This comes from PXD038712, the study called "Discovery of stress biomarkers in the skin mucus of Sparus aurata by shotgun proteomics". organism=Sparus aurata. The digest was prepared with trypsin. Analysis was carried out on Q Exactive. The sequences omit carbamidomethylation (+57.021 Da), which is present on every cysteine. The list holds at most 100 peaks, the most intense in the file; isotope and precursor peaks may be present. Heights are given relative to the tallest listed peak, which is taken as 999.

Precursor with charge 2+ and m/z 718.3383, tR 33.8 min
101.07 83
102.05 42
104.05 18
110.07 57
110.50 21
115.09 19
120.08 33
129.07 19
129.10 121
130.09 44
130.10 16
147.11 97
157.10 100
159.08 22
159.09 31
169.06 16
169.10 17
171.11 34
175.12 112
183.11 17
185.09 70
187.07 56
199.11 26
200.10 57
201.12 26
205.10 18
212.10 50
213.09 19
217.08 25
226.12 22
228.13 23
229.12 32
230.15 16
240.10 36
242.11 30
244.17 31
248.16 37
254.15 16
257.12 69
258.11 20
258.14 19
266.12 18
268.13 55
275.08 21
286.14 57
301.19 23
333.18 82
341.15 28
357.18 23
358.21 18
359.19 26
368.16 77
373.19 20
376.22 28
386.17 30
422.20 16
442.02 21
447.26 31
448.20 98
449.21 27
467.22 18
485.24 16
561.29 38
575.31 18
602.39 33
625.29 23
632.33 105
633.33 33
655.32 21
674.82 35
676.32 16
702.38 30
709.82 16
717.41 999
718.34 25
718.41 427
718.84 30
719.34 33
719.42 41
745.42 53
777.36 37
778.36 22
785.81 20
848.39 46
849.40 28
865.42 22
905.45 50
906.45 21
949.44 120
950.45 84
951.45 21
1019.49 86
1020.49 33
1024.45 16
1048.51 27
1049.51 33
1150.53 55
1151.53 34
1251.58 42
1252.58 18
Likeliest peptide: SPTMNCLGQAQTK (prob. 0.99)
Monoisotopic mass: 1434.6595 Da
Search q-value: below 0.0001
Protein: Poly [ADP-ribose] polymerase (parp14rs1, A0A671W0L9)
Taxon: Sparus aurata
Precursor neutral mass: 1434.662 Da
Order not shown by the fragments: none
Explained peaks:
immonium Q	101.07
immonium M	104.05
y(1)-H2O+	129.10
y(1)-NH3+	130.09
y(1)+	147.11
a(2)+	157.10
b(2)+	185.09
y(2)-H2O+	230.15
y(2)+	248.16
internal GQA	257.12
a(3)+	258.14
b(3)-H2O+	268.13
b(3)+	286.14
y(3)-H2O+	358.21
y(3)-NH3+	359.19
y(3)+	376.22
y(4)+	447.26
y(5)+	575.31
y(6)+	632.33
y(6)+ iso1	633.33
y(12)++	674.82
parent-NH3++	709.82
parent++	718.34
parent++ iso1	718.84
parent++ iso2	719.34
y(7)+	745.42
y(8)+	905.45
y(8)+ iso1	906.45
y(9)+	1019.49
y(9)+ iso1	1020.49
y(10)+	1150.53
y(10)+ iso1	1151.53
y(11)+	1251.58
y(11)+ iso1	1252.58